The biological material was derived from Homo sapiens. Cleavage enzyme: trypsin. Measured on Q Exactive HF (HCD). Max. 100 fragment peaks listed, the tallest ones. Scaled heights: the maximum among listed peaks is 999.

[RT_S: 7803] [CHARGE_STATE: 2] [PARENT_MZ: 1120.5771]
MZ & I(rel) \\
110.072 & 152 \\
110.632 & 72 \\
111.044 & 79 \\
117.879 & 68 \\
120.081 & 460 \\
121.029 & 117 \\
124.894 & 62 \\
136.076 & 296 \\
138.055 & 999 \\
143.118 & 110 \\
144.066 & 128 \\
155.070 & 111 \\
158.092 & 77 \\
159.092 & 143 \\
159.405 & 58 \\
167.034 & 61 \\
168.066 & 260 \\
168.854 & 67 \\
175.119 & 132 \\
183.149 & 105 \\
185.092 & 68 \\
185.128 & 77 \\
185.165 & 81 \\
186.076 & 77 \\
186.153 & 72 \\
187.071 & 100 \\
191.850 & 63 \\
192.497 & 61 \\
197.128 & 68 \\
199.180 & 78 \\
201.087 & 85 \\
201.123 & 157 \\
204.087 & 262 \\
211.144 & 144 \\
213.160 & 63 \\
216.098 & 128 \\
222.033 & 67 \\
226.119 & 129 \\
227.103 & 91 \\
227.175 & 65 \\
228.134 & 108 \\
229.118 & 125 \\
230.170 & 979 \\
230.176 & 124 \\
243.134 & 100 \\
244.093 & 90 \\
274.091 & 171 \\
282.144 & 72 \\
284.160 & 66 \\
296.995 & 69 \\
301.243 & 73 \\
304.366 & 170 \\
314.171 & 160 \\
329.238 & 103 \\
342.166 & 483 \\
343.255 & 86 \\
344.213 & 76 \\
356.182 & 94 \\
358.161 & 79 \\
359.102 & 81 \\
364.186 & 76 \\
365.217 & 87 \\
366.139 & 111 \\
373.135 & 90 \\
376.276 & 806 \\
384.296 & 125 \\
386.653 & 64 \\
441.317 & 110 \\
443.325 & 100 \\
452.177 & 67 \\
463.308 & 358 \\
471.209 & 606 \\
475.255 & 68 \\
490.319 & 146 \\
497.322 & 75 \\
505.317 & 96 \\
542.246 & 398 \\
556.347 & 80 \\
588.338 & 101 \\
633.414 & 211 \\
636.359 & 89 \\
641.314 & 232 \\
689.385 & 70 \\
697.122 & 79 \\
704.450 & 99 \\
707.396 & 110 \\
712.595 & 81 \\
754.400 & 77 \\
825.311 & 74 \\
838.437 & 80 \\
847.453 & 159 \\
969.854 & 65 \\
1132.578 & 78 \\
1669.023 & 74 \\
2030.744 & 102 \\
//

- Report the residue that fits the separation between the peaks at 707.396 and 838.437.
  Taking the difference yields 131.041, in agreement with methionine (M), residue mass 131.040.

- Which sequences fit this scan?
  (+42.01)-ADLEAVLADVSYLMAMEK(+229.16) (prob. 0.99)

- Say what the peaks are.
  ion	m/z
y1	376.276
y2	505.317
y3	636.359
y4	707.396
y5	838.437
b3	342.166
b4	471.209
b5	542.246
b6	641.314
b7	754.400
y4-H2O	689.385
a2	201.087
a3	314.171
internal-DLE	358.161
internal-SYL	364.186
imm(Y)	136.076
cleaved tag	230.170

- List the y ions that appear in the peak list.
  y1, y2, y3, y4 and y5.